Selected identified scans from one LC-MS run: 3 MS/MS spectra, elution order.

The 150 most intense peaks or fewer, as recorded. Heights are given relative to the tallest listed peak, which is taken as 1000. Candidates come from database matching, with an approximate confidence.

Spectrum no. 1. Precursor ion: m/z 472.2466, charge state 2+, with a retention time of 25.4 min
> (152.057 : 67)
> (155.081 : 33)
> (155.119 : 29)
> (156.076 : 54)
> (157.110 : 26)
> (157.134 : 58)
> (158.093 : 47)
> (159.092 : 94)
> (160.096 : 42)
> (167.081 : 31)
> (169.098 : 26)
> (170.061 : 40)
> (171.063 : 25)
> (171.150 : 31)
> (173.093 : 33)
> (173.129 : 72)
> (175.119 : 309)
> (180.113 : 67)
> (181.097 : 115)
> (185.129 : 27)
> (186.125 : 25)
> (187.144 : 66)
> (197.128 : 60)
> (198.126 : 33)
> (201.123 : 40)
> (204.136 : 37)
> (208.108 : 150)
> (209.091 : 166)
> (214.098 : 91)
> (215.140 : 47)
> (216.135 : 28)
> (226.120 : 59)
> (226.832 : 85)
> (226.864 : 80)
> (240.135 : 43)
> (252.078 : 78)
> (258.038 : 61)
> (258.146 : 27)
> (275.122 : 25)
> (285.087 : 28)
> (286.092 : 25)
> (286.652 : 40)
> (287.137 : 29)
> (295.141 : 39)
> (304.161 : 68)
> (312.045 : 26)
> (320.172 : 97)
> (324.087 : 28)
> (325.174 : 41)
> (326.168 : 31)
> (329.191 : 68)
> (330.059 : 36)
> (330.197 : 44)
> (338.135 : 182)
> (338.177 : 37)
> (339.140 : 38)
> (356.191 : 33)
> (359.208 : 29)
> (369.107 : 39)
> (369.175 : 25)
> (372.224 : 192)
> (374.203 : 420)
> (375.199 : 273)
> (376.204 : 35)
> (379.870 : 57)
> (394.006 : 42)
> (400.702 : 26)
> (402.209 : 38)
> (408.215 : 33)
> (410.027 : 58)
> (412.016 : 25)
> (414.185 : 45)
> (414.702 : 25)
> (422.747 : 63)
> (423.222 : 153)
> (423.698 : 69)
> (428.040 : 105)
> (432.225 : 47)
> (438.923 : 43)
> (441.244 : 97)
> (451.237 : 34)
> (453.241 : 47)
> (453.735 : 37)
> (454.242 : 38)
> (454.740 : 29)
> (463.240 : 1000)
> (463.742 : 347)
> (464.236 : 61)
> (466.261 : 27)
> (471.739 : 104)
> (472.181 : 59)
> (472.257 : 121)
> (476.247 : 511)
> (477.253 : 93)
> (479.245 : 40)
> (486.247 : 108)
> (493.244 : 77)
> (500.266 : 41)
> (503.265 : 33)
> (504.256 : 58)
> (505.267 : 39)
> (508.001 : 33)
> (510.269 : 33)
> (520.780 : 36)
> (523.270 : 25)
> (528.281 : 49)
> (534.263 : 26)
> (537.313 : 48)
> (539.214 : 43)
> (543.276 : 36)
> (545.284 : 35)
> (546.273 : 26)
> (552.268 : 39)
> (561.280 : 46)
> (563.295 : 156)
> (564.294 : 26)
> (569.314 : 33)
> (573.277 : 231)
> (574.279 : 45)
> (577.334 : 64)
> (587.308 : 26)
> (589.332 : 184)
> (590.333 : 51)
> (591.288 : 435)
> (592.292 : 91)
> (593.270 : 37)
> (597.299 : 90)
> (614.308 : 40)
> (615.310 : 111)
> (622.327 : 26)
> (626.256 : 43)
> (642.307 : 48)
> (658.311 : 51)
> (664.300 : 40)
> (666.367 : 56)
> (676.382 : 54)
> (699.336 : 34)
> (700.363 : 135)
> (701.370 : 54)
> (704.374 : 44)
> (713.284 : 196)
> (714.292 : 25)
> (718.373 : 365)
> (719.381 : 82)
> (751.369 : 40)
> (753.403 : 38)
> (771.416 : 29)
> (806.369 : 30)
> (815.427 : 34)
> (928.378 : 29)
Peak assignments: y1 +R 175.119, y2 +E 304.161, y3 +A 375.199, y4 +T 476.247, y5 +L 589.332, y6 +E 718.373, y7 +P 815.427, y7^2 408.215, b2 +QP 226.120, y1-H2O 157.110, y1-NH3 158.093, y2-NH3 287.137, y6-H2O 700.363, b2-H2O 208.108, b2-NH3 209.091, b3-NH3 338.135, b5-NH3 552.268, b7-H2O 751.369, a2 198.126, p-H2O^2 463.240, b3-NH3 13C 339.140, y3 13C 376.204, p-H2O^2 13C 463.742, y4 13C 477.253, y5 13C 590.333, y6-H2O 13C 701.370, y6 13C 719.381
Peptide call: QPELTAER, probability 99%
Mods: none
Molecular formula: C39H66N12O15
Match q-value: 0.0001
Protein: Flavodoxin 1 (fldA, P61951)
Position in protein: 149-156

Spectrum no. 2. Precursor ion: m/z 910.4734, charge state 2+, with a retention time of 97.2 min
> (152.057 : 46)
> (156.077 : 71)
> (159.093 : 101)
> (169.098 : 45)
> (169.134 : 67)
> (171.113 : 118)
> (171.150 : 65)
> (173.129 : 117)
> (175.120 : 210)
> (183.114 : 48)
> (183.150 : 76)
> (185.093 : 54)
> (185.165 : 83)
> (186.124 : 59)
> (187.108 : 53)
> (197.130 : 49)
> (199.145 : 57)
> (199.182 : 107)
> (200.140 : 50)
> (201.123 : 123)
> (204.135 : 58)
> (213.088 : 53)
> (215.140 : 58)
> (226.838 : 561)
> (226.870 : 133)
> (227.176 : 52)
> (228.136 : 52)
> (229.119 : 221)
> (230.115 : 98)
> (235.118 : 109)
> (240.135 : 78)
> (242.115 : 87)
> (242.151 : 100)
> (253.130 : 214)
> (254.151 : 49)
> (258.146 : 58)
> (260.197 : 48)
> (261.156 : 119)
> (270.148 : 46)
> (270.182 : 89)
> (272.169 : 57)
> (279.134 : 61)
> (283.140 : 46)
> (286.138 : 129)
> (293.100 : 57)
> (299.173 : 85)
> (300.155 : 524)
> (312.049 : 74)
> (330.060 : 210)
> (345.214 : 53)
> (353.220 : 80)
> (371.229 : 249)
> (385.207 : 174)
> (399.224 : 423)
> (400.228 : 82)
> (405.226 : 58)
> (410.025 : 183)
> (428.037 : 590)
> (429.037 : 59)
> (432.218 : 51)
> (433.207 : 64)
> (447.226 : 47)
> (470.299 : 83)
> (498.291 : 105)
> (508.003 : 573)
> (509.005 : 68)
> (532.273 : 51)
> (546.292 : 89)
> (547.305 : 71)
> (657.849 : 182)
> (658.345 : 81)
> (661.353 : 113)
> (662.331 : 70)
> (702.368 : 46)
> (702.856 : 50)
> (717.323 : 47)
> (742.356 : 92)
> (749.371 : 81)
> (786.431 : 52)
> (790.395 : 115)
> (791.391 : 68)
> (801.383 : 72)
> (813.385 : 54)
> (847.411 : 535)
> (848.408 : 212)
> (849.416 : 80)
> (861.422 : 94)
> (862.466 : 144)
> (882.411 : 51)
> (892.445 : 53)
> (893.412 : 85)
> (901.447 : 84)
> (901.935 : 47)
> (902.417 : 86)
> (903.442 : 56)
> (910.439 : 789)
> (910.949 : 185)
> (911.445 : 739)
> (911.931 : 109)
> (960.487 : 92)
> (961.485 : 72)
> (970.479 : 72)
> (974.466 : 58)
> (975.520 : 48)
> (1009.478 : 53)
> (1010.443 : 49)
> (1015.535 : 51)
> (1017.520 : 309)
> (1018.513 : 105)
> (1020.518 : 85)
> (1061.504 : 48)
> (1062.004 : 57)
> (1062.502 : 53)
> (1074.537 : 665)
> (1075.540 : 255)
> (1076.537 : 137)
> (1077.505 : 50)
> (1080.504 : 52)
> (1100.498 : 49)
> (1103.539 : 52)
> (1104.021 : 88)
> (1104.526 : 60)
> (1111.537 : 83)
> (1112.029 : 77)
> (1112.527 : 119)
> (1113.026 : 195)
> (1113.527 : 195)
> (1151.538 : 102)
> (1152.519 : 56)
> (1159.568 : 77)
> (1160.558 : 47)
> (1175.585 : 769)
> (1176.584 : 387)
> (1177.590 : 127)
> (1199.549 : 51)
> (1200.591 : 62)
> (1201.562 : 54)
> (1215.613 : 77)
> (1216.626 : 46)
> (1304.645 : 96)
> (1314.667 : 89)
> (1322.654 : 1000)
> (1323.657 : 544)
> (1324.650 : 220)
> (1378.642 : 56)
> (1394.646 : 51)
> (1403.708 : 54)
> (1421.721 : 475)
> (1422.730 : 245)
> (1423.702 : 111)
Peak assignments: y1 +R 175.120, y3 +MV 405.226, y5 +AA 547.305, y6 +N 661.353, y7 +E 790.395, y8 +G 847.411, y9 +I 960.487, y10 +G 1017.520, y11 +G 1074.537, y12 +T 1175.585, y13 +F 1322.654, y14 +V 1421.721, b2 +LD 229.119, b3 +A 300.155, b4 +V 399.224, b5 +V 498.291, y13-H2O 1304.645, y14-H2O 1403.708, y14-H2O^2 702.368, y14-NH3^2 702.856, a2 201.123, a4 371.229, a5 470.299, internal AV 171.113, internal VV-CO 171.150, internal VV 199.145, internal GGI 228.136, internal AVV 270.182, internal DAV 286.138, internal DAVV 385.207, b4 13C 400.228, y8 13C 848.408, y8 13C2 849.416, y9 13C 961.485, y11 13C 1075.540, y11 13C2 1076.537, y12 13C 1176.584, y12 13C2 1177.590, y13 13C 1323.657, y13 13C2 1324.650, y14 13C 1422.730
Peptide call: LDAVVFTGGIGENAAMVR, probability 99%
Mods: none
Molecular formula: C79H130N22O25S
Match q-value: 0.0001
Protein: Acetate kinase (ackA, P0A6A5)
Position in protein: 325-342

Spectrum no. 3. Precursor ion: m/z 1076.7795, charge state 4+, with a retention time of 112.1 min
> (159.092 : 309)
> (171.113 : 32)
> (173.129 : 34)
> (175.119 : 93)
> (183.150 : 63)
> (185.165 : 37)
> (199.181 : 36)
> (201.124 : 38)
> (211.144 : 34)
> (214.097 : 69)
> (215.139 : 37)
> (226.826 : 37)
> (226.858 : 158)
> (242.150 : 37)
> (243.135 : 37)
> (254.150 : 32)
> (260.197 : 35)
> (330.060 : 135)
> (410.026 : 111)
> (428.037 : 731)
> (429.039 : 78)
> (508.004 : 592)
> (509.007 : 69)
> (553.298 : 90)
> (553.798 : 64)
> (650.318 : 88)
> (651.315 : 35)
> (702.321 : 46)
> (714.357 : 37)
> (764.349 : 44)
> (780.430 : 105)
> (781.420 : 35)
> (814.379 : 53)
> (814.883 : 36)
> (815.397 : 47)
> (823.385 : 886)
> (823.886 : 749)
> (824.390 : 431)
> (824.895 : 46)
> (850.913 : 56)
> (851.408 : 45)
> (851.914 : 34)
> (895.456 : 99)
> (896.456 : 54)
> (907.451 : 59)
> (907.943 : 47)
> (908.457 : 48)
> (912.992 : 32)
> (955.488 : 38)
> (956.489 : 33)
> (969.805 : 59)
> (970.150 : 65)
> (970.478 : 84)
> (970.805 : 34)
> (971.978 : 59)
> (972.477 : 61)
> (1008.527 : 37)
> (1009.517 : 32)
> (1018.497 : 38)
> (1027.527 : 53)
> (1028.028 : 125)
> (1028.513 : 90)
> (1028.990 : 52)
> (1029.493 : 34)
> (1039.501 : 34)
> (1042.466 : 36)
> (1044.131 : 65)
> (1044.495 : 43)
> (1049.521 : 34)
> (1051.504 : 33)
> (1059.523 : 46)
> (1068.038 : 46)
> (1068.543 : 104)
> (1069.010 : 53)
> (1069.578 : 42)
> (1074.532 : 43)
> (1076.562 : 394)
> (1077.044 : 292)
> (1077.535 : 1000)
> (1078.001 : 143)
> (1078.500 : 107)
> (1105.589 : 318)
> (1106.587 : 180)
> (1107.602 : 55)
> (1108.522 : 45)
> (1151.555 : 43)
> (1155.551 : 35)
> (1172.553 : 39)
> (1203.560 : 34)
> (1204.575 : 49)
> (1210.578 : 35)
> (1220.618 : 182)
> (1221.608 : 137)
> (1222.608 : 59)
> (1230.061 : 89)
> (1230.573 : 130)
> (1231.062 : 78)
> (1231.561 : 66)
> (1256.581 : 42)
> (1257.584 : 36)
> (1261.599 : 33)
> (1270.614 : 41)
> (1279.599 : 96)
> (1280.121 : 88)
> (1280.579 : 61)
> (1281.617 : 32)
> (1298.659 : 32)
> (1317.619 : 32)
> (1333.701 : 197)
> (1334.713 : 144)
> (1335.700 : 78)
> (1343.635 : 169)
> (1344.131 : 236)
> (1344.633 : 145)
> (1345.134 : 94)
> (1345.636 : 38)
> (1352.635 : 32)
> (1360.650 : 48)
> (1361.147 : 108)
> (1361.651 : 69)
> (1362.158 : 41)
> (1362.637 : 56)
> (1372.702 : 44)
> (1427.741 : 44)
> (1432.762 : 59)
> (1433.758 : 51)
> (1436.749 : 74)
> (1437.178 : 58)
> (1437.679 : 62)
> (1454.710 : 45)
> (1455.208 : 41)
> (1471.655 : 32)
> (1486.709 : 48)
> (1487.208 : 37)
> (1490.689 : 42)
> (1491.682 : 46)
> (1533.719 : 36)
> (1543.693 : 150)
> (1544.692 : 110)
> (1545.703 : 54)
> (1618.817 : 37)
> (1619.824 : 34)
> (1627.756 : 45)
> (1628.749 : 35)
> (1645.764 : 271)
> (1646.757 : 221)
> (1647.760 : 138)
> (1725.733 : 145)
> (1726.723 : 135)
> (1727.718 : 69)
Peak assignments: y2 +IK 260.197, y7 780.430, y8 +D 895.456, y9 +L 1008.527, y10 +P 1105.589, y10^2 553.298, y11 +D 1220.618, y12 +I 1333.701, y13 +V 1432.762, y14 +W 1618.817, b8 955.488, b11 +ITE 1298.659, b12 +E 1427.741, b12^2 714.357, b15^2 +SGE 850.913, b16^2 +L 907.451, b17^2 +E 971.978, b20^2 +GTD 1108.522, b21^2 +Q 1172.553, b22^2 +D 1230.061, b23^2 +V 1279.599, b24^2 +Q 1343.635, b23-H2O^2 1270.614, b27-H2O^2 1533.719, W immonium 159.092, y10^2 13C 553.798, b15^2 13C 851.408, b15^2 13C2 851.914, y8 13C 896.456, b8 13C 956.489, b17^2 13C 972.477, y10 13C 1106.587, b22^2 13C 1230.573, y12 13C 1334.713, b24^2 13C 1344.131, b24^2 13C2 1344.633, b24^2 13C3 1345.134, y13 13C 1433.758, y14 13C 1619.824
Peptide call: KSYPQHTIITEESGELEGTDQDVQWVIDPLDGTTNFIK, probability 99%
Mods: none
Molecular formula: C190H291N47O67
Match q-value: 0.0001
Protein: Nus factor SuhB (suhB, P0ADG6)
Position in protein: 57-94

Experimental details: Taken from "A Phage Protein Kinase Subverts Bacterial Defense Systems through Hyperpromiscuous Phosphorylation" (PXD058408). Taxon: Escherichia coli. The study asks how the T7 phage kinase (T7K, gene 0.7) counteracts bacterial defences, using phosphoproteomics of E. coli infected with wild-type T7 and kinase mutants, other phages, or carrying defence systems. The design includes uninfected controls, kinase knockout and catalytic-dead T7 mutants, time courses, and three biological replicates per infection state. Experimental condition: material: cells. The peptides come from proteins digested with trypsin. Note that fragmentation was by HCD.